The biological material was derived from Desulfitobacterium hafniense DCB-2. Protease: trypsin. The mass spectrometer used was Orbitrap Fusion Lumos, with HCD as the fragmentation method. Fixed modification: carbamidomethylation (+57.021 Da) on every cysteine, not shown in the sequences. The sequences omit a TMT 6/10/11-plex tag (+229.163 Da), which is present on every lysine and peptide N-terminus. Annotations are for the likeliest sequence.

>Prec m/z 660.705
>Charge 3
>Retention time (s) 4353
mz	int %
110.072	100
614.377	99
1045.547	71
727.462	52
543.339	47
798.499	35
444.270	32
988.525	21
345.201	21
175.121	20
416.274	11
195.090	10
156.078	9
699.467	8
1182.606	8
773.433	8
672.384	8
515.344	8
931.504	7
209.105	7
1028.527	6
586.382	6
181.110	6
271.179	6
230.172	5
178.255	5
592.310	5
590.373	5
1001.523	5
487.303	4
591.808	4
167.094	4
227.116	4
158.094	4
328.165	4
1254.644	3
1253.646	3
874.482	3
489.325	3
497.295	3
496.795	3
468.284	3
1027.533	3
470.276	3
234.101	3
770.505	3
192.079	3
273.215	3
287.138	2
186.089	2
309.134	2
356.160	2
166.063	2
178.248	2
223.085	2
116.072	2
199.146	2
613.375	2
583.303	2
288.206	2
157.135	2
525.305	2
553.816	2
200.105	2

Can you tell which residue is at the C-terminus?
Arginine, i.e. R.

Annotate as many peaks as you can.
{"H immonium": 110.07, "y1-NH3": 158.09, "int. HG-CO": 167.09, "y1": 175.12, "int. AH-CO": 181.11, "int. GQ": 186.09, "int. HG": 195.09, "int. VV": 199.15, "int. QA": 200.11, "int. AH": 209.11, "whole tag": 230.17, "y2-NH3": 271.18, "int. TGQ": 287.14, "y2": 288.21, "int. HGGG": 309.13, "int. QAGA": 328.17, "b1": 345.20, "a2": 416.27, "b2": 444.27, "b7++": 468.28, "y5-NH3": 470.28, "y5": 487.30, "b8++": 496.80, "b8++ isotope": 497.30, "a3": 515.34, "b9++": 525.31, "b3": 543.34, "b10++": 553.82, "a4": 586.38, "y13++": 591.81, "y13++ isotope": 592.31, "b4": 614.38, "y7": 672.38, "a5": 699.47, "b5": 727.46, "a6": 770.51, "y8": 773.43, "b6": 798.50, "y9": 874.48, "y10": 931.50, "y11": 988.53, "y12-H2O": 1027.53, "y12-NH3": 1028.53, "y12": 1045.55, "y13": 1182.61, "y14": 1253.65, "y14 isotope": 1254.64}

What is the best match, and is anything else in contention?
DVVALAHGGGTTGQAGALR
Probability: 99%

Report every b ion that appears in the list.
b1, b2, b3, b4, b5, b6, b7, b8, b9 and b10.

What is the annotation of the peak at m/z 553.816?
The ion at m/z 553.816 is b10++, corresponding to the first 10 residues (DVVALAHGGG), charge 2+.